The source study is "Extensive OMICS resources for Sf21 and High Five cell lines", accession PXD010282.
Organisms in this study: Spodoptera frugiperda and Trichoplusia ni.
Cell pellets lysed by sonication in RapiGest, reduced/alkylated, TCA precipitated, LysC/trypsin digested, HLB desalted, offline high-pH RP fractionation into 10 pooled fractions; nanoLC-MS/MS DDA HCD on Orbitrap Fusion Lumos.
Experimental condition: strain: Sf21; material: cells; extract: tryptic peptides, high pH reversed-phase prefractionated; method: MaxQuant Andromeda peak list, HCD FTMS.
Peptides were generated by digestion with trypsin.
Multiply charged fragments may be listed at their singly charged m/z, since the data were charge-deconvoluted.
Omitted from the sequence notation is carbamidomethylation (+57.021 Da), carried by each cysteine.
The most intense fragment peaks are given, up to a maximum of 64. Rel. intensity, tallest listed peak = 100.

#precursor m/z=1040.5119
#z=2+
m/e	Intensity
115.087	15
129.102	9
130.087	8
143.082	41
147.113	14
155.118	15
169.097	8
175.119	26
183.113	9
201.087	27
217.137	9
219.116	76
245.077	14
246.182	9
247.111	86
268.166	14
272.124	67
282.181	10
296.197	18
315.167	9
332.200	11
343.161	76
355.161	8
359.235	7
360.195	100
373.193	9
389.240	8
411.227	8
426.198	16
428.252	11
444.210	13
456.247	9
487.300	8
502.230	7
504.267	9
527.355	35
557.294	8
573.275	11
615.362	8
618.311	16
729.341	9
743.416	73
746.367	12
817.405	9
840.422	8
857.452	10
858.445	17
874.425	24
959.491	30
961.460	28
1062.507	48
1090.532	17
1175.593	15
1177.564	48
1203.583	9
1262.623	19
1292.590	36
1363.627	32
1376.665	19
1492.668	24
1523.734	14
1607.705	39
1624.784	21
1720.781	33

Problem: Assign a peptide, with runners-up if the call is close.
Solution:
  AAEAITFNSITSGAQNDLEK (confidence 0.99)

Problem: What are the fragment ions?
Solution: y1 147.11 | y3 389.24 | y4 504.27 | y5 618.31 | y6 746.37 | y7 817.41 | y8 874.43 | y9 961.46 | y10 1062.51 | y11 1175.59 | y12 1262.62 | y13 1376.67 | y14 1523.73 | y15 1624.78 | b2 143.08 | b3 272.12 | b4 343.16 | b5 456.25 | b6 557.29 | y1-H2O 129.10 | y1-NH3 130.09 | y6-NH3 729.34 | a2 115.09 | a4 315.17 | a5 428.25

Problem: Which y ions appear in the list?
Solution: y1, y3, y4, y5, y6, y7, y8, y9, y10, y11, y12, y13, y14 and y15.

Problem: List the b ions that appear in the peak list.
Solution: b2, b3, b4, b5 and b6.